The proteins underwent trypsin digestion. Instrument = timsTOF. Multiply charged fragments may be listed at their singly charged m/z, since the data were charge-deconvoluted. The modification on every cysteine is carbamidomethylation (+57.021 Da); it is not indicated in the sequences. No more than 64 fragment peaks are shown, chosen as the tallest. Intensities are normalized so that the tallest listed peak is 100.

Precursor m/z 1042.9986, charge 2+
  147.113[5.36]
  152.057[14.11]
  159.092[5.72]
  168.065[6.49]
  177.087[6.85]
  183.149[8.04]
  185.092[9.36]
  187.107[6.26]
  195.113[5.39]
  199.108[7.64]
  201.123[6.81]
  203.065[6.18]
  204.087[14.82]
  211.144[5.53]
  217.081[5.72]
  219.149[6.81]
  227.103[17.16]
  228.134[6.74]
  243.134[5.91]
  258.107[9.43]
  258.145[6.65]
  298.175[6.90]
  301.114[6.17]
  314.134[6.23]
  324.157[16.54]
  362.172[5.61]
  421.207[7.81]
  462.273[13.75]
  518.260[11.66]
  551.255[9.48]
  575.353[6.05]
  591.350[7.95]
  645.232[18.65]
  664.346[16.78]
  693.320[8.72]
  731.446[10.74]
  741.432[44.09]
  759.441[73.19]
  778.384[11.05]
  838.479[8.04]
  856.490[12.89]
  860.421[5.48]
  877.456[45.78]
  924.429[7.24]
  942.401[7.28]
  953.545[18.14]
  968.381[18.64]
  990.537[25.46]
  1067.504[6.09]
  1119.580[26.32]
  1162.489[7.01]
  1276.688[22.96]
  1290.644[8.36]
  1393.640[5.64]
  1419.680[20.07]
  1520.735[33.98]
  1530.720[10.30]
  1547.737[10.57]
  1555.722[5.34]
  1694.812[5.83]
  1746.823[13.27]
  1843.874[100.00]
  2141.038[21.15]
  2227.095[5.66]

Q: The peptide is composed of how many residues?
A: 19 residues long.

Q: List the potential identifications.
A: LGEHNINVLEGNEQFVDSA (confident)

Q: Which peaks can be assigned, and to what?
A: {"b8": 877.456, "b10": 1119.580, "b9": 990.537, "b13": 1419.680, "b6": 664.346, "b7": 778.384, "b14": 1547.737, "b14-17": 1530.720, "b5": 551.255, "b12": 1290.644, "y2": 177.087, "int EGN": 301.114, "b15": 1694.812, "int FVD": 362.172, "b8-17": 860.421}

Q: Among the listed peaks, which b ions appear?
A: b5, b6, b7, b8, b9, b10, b12, b13, b14 and b15.

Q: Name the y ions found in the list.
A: y2.

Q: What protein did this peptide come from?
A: Anionic trypsin-2 (Prss2, P07146), residues 73 to 91.

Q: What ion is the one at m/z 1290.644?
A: m/z 1290.644 corresponds to b12, i.e. the first 12 residues (LGEHNINVLEGN), charge 1+.